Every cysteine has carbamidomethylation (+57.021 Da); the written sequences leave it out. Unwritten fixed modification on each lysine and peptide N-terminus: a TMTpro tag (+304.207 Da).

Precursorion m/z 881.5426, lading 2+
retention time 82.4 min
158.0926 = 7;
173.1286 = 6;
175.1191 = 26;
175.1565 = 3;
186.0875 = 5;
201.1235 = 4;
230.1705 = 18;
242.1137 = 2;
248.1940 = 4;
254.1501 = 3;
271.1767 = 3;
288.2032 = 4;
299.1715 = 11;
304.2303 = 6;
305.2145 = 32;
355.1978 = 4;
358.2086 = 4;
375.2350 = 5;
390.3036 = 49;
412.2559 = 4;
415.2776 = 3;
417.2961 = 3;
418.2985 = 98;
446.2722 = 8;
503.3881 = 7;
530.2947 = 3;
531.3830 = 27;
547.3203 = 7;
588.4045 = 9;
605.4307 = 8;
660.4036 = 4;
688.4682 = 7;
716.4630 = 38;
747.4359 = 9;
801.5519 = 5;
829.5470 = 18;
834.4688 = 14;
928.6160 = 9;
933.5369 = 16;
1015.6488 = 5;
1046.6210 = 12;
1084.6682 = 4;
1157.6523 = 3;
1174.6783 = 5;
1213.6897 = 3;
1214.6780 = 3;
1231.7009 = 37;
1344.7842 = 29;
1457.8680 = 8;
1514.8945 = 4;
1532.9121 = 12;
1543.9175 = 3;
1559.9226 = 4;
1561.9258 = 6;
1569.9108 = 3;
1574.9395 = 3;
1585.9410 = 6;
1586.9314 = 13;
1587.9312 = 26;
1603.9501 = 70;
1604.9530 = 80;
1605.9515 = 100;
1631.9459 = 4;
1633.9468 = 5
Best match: LIGQIVSSITASLR, probability 0.99
PTMs: only the fixed ones; Theoretical neutral mass: 1761.0685 Da; Share of listed intensity explained: 57%; Bond coverage: 13 of 13; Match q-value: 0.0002; Residues whose order the peaks leave open: none
Identified fragments:
175.1191  y1 +R
288.2032  y2 +L
375.2350  y3 +S
446.2722  y4 +A
547.3203  y5 +T
660.4036  y6 +I
747.4359  y7 +S
834.4688  y8 +S
933.5369  y9 +V
1046.6210  y10 +I
1174.6783  y11 +Q
1231.7009  y12 +G
1344.7842  y13 +I
418.2985  b1 +L
531.3830  b2 +I
588.4045  b3 +G
716.4630  b4 +Q
829.5470  b5 +I
928.6160  b6 +V
1015.6488  b7 +S
158.0926  y1-NH3
271.1767  y2-NH3
358.2086  y3-NH3
530.2947  y5-NH3
1157.6523  y11-NH3
1213.6897  y12-H2O
1214.6780  y12-NH3
1084.6682  b8-H2O
390.3036  a1
503.3881  a2
688.4682  a4
801.5519  a5
173.1286  int. SI-CO
186.0875  int. GQ
201.1235  int. SI
299.1715  int. IGQ
412.2559  int. IGQI
305.2145  intact tag

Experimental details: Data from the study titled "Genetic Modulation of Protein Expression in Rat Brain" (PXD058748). The biological source of the sample is Rattus norvegicus. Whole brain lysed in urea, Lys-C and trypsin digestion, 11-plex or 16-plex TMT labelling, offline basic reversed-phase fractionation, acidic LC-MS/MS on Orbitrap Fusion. The proteins were cleaved with trypsin. Instrument and fragmentation method: Orbitrap Fusion, HCD.